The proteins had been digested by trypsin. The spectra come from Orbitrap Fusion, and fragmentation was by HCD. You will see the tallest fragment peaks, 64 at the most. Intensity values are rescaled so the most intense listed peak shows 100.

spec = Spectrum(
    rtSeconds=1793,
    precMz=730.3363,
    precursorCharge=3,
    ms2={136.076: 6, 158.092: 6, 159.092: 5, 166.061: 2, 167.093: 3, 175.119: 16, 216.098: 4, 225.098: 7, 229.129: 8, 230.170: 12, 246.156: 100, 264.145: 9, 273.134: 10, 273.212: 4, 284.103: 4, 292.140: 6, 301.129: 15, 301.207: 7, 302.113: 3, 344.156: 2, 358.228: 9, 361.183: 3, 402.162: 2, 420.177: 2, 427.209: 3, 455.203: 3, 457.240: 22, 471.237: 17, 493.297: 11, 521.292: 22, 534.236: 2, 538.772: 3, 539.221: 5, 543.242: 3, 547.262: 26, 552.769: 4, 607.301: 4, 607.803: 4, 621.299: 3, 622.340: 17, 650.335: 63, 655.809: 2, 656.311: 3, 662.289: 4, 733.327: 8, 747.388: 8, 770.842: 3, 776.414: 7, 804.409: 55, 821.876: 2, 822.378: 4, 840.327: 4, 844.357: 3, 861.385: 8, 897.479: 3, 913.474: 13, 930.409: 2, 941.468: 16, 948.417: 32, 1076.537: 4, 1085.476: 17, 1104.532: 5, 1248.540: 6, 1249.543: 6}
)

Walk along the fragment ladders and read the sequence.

From precursor m/z 730.3363 and charge 3+, the neutral mass comes to 2187.987 Da.

In the y series, reading runs from the C-terminus and begins at water plus a proton (19.018):
y1 175.119: +156.101 = R
y2 246.156: +71.037 = A
y3 361.183: +115.027 = D
y4 547.262: +186.079 = W
y5 662.289: +115.027 = D
y6 733.327: +71.038 = A
y7 861.385: +128.058 = Q
y8 948.417: +87.032 = S
y9 1085.476: +137.059 = H
y10 1248.540: +163.064 = Y
Subtracting the last y ion from MH+: 940.45 = an unassigned stretch

From a start of one proton (1.007), the b ions read from the N-terminal end:
b1 301.207: +300.200 = A with the terminal +229.16
b2 358.228: +57.021 = G
b3 521.292: +163.064 = Y
b4 650.335: +129.043 = E
b5 747.388: +97.053 = P
b6 804.409: +57.021 = G
b7 941.468: +137.059 = H
b8 1104.532: +163.064 = Y

Record: peptide [TMT6plex]-AGYEPGHYHSQADWDAR, matched; mass 2187.993 Da, calculated.

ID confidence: confident
Fragment matches: imm. Y at 136.08, y1-NH3 at 158.09, imm. W at 159.09, y1 at 175.12, int(SQ) at 216.10, int(HS) at 225.10, y2-NH3 at 229.13, cleaved tag at 230.17, y2 at 246.16, int(HY-CO) at 273.13, a1 at 273.21, int(PGH) at 292.14, int(HY) at 301.13, b1 at 301.21, int(DW) at 302.11, y3-NH3 at 344.16, b2 at 358.23, y3 at 361.18, int(SQAD) at 402.16, int(PGHY) at 455.20, b7++ at 471.24, a3 at 493.30, b3 at 521.29, y9-H2O++ at 534.24, y9++ at 543.24, y4 at 547.26, b8++ at 552.77, b9++ at 621.30, a4 at 622.34, b4 at 650.34, b10-H2O++ at 655.81, b10-H2O++ 13C at 656.31, y5 at 662.29, y6 at 733.33, b5 at 747.39, a6 at 776.41, b6 at 804.41, b13++ at 821.88, b13++ 13C at 822.38, y7-NH3 at 844.36, y7 at 861.39, a7 at 913.47, y8-H2O at 930.41, b7 at 941.47, y8 at 948.42, a8 at 1076.54, y9 at 1085.48, b8 at 1104.53, y10 at 1248.54, y10 13C at 1249.54